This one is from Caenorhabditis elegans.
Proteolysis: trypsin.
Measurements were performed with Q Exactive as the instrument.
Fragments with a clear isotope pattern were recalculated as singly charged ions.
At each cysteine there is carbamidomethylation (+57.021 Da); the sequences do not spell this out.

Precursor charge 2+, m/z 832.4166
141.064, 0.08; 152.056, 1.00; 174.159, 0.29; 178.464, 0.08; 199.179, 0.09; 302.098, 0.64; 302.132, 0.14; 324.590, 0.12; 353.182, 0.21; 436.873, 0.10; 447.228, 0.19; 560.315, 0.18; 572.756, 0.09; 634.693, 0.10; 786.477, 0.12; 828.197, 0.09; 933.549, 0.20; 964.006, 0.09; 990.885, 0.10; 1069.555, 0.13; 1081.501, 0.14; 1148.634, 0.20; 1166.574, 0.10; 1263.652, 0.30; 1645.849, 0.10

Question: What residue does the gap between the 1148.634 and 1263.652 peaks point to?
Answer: A residue mass of 115.027, that of aspartate (D), matches the observed gap of 115.018.

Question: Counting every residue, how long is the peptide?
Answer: Its length is 15 residues.

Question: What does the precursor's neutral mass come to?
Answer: 1662.819 Da, which is the difference m/z − 1.00728 multiplied by 2.

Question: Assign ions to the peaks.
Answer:
  447.228 y4
  560.315 y5
  786.477 y7
  933.549 y8
  1148.634 y10
  1263.652 y11
  302.098 b3
  302.132 int. VDS

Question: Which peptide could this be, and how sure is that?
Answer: ADDVDSQFLLLNSAR (prob. 0.99)

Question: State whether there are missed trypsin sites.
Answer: No, none.

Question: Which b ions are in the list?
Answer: b3.

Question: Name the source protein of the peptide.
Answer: Vacuolar protein sorting-associated protein 35 (F59G1.3, A1X3T7), residues 522 to 536; number of other genes with the same peptide: 1.